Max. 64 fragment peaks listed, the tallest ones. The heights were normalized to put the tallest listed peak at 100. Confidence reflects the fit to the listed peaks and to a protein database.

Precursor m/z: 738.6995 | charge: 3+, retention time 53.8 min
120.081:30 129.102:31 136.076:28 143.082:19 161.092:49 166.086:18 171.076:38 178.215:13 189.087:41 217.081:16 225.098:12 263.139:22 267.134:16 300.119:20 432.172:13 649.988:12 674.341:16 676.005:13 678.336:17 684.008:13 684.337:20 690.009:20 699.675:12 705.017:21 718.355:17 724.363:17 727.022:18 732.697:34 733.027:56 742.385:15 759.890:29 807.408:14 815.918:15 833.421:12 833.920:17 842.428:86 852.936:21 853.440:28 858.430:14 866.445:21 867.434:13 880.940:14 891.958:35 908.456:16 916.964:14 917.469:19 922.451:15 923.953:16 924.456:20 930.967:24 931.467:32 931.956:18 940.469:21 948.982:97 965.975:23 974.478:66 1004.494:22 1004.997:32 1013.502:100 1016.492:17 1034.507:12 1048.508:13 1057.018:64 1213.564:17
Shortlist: {"TSENVAERFGISREKQDTF": "almost certain, 99%"}
Precursor mass error: +2.4 ppm
Explained intensity: 64%
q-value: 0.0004
Neutral mass: 2213.077 Da
Residues the ladder does not order: A6-E7, R8-R13, E14-K15
Fragment matches: F immonium at 120.081; a2+ at 161.092; y1+ at 166.086; b2-H2O+ at 171.076; b2+ at 189.087; internal-SE at 217.081; y2+ at 267.134; b3-H2O+ at 300.119; b4+ at 432.172; y17+++ at 676.005; y18+++ at 705.017; b13++ at 724.363; precursor-H2O+++ at 732.697; precursor-NH3+++ at 733.027; y12++ at 742.385; y14-H2O++ at 833.421; y14-H2O++ 13C at 833.920; y14++ at 842.428; b15++ at 852.936; b15++ 13C at 853.440; y15++ at 891.958; b16-NH3++ at 908.456; b16++ at 916.964; b16++ 13C at 917.469; y16-NH3++ at 940.469; y16++ at 948.982; b17++ at 974.478; y17-H2O++ at 1004.494; y17-NH3++ at 1004.997; y17++ at 1013.502; y18-NH3++ at 1048.508; y18++ at 1057.018

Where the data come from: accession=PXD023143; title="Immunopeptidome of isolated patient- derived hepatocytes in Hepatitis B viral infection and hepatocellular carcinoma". Organism: Homo sapiens. Experimental condition: extract: HLA-I bound peptides (immunoprecipitation). These peptides were analyzed without prior protease digestion. Fragmentation was carried out by HCD, with Orbitrap Fusion Lumos as the instrument.